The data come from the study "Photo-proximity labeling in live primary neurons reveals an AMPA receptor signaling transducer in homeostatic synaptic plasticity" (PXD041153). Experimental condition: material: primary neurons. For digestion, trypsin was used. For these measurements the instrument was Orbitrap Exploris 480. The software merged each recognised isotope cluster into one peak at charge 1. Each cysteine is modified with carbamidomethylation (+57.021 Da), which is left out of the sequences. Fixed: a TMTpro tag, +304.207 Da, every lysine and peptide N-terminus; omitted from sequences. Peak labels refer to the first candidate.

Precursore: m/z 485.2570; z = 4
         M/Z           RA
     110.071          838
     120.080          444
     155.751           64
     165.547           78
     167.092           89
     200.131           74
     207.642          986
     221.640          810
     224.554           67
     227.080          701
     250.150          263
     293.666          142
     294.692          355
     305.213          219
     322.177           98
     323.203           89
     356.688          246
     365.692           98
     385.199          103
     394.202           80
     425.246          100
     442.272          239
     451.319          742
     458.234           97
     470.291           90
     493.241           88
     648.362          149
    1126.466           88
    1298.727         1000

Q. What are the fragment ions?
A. 451.319 y1 +K, 294.692 y2(2+) +H, 323.203 y3(2+) +G, 425.246 y5(2+) +GF, 442.272 b1 +H, 221.640 b1(2+), 250.150 b2(2+) +G, 293.666 b3(2+) +S, 322.177 b4(2+) +G, 365.692 b5(2+) +S, 394.202 b6(2+) +G, 458.234 b7(2+) +Q, 356.688 b5-H2O(2+), 385.199 b6-H2O(2+), 110.071 immonium H, 120.080 immonium F, 305.213 intact tag

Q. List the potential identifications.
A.
1. HGSGSGQSSGFGHK (confidence 99%)

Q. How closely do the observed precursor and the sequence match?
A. Error -0.6 ppm vs. calculated m/z 485.2573.

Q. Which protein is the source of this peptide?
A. Hornerin (HRNR, Q86YZ3, Homo sapiens), residues 922 to 935.

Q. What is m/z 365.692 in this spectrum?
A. m/z 365.692 corresponds to b5(2+), i.e. the first 5 residues (HGSGS), charge 2+.

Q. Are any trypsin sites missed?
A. None.